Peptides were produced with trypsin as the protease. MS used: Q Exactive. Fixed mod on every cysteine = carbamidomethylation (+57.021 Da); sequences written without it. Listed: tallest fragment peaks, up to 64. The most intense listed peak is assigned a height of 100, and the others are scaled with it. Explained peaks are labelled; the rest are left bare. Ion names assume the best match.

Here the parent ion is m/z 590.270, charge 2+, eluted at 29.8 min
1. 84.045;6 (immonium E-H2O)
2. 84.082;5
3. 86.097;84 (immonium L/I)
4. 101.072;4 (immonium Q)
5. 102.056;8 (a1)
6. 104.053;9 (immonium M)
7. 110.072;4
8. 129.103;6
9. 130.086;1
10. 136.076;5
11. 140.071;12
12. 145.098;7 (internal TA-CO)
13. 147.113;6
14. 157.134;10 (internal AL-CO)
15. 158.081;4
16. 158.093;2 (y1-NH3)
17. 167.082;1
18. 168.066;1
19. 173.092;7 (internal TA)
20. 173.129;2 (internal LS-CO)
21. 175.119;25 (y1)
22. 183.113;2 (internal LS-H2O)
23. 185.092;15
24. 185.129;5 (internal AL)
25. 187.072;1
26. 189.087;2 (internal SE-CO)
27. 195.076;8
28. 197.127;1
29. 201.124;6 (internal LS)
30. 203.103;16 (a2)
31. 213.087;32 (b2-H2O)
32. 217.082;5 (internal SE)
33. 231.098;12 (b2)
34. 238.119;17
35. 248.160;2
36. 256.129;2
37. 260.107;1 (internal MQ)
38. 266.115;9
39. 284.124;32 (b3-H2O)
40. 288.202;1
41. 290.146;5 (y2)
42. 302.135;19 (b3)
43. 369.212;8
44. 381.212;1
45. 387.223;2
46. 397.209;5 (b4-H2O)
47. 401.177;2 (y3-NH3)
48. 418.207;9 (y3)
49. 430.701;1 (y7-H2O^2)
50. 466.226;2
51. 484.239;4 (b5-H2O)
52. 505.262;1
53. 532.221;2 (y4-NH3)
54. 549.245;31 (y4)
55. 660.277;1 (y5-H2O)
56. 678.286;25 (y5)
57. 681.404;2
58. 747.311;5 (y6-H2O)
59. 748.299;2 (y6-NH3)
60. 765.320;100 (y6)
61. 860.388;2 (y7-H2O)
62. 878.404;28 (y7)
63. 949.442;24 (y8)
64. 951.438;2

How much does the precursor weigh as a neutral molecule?
M = (m/z − 1.00728) × 2 = 1178.525 Da.

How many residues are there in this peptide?
A total of 10 residues.

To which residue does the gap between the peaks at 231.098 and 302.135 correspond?
Taking the difference yields 71.037, in agreement with alanine (A), residue mass 71.037.

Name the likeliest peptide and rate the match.
ETALSEMQDR (very strong)

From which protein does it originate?
UPF0145 protein Pden_3965 (Pden_3965, A1B937), residues 59 to 68.